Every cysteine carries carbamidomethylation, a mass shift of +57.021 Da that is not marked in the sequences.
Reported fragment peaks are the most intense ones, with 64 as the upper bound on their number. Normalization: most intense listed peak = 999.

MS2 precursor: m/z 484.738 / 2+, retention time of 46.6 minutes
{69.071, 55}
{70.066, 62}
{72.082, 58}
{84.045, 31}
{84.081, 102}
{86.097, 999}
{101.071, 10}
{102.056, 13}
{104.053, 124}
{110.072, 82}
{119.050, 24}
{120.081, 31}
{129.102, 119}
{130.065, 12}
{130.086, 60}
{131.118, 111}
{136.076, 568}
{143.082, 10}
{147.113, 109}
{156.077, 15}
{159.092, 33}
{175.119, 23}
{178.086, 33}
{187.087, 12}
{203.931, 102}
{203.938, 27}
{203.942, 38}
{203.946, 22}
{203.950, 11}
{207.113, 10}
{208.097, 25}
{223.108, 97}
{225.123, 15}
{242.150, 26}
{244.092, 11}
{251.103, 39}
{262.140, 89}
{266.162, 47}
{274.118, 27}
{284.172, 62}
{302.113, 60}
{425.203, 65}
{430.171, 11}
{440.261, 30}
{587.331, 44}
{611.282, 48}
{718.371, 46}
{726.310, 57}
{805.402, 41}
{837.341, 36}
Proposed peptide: YSMFGVHK
Confidence in the match: 0.99
Formula: C45H65N11O11S
Backbone bonds with an ion: 6 of 7
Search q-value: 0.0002
Annotation: {"147.113": "y1", "284.172": "y2", "440.261": "y4", "587.331": "y5", "718.371": "y6", "805.402": "y7", "251.103": "b2", "129.102": "y1-H2O", "130.086": "y1-NH3", "266.162": "y2-H2O", "223.108": "a2", "72.082": "immonium V", "84.081": "immonium K-NH3", "104.053": "immonium M", "110.072": "immonium H", "120.081": "immonium F", "136.076": "immonium Y"}

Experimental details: The peptides result from digestion with trypsin. The measurements were made on Q Exactive.